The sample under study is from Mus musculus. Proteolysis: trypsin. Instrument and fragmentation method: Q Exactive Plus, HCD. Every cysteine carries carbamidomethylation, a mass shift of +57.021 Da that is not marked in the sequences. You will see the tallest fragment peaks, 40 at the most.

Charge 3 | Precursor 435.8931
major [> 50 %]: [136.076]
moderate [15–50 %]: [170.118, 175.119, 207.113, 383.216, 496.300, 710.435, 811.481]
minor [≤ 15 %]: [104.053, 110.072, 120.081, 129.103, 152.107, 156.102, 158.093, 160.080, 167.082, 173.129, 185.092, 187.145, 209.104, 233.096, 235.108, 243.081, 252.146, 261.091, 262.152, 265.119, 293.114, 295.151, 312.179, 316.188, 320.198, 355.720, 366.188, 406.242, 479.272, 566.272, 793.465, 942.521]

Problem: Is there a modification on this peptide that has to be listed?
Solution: Yes - hydroxyisobutyrylation on K6.

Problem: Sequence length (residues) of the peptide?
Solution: Residue count: 10.

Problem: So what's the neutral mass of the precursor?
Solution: 1304.657 Da, from (m/z − 1.00728) × 3.

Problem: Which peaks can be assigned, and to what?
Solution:
175.12	y1
312.18	y2
383.22	y3
496.30	y4
710.44	y5
355.72	y5++
811.48	y6
406.24	y6++
942.52	y7
235.11	b2
158.09	y1-NH3
295.15	y2-NH3
366.19	y3-NH3
479.27	y4-NH3
793.47	y6-H2O
207.11	a2
209.10	int. AH
233.10	int. MT
243.08	int. EM-H2O
261.09	int. EM
265.12	int. YE-CO
293.11	int. YE
316.19	int. TK(hib)
104.05	immonium M
110.07	immonium H
136.08	immonium Y

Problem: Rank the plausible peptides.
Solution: AYEMTK(hib)LAHR (90%)

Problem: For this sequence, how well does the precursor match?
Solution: The error is +2.1 ppm, given a calculated m/z of 435.8922.